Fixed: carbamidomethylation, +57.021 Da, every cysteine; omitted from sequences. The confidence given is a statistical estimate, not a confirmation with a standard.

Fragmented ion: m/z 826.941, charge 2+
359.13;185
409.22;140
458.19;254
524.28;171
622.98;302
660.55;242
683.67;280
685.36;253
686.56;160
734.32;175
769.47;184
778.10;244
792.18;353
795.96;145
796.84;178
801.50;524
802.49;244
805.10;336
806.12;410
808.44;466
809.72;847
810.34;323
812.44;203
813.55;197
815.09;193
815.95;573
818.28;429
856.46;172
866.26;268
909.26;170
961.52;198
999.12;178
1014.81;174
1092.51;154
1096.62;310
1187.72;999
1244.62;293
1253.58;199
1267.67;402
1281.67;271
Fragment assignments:
y_3 +YVK 409.22
y_4 +D 524.28
y_7 +KTI 866.26
y_9 +DD 1096.62
y_12²⁺ +VAV 683.67
b_5 458.19
b_12 1244.62
b_12²⁺ 622.98
b_8-H2O 769.47
a_4 359.13
precursor-H2O²⁺ 818.28
Call: VGMVAVDDKTIDYVK (confidence 0.90)
Mods: none; Elemental formula: C73H121N17O24S; Bonds covered: 6 of 14; Observed mass: 1651.867 Da

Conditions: Cells washed in phosphate buffer, sonicated, proteins precipitated with 2D Clean-Up kit, resuspended in urea buffer; label-free LC-MS/MS on Orbitrap Fusion. Sample conditions: organism: Azotobacter chroococcum; strain: NCIMB 8003; material: cells. Digestion: trypsin. MS instrument: Orbitrap Fusion | fragmentation: CID. Fragment masses are of low resolution, good to about 0.5 m/z.